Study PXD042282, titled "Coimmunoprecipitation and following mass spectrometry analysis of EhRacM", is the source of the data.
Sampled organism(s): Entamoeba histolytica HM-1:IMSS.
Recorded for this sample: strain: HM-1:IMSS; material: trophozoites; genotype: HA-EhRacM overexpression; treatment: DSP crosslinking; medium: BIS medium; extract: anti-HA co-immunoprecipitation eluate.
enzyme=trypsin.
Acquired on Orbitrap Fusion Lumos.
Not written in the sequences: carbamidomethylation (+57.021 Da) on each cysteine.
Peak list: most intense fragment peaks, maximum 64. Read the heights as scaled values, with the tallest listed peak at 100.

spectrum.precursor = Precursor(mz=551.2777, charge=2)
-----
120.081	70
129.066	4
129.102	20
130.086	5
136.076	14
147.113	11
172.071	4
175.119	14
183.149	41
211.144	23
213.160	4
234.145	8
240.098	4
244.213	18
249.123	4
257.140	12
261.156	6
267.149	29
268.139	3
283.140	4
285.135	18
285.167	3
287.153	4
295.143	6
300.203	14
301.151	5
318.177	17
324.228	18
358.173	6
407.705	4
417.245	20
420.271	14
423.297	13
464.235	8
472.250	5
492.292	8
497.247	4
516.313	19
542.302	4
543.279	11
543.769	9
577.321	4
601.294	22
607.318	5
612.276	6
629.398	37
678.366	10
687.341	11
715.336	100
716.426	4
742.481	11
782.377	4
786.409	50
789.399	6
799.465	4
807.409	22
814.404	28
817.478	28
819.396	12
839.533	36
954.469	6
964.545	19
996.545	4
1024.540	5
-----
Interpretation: FFETITESK - 99%
Modifications: none
Precursor error: +1.7 ppm
Bond coverage: 7 of 8
Protein: Rab-GAP TBC domain-containing protein (EHI_069260, C4LWL4)
Protein's organism: Entamoeba histolytica
Identified fragments: 120.081 (imm F) | 267.149 (a2+) | 807.409 (y7+) | 129.102 (y1-H2O+) | 147.113 (y1+) | 678.366 (y6+) | 464.235 (y4+) | 234.145 (y2+) | 789.399 (y7-H2O+) | 295.143 (b2+) | 954.469 (y8+) | 130.086 (y1-NH3+) | 577.321 (y5+)
Likely interfering peptide: VRDTENVPIIVVGNK, 3+, precursor 551.65. Ions: 261.156 (y2+) | 318.177 (y3+) | 417.245 (y4+) | 472.250 (b4+) | 516.313 (y5+) | 601.294 (b5+) | 629.398 (y6+) | 715.336 (b6+) | 742.481 (y7+) | 814.404 (b7+) | 839.533 (y8+) | 1024.540 (b9+)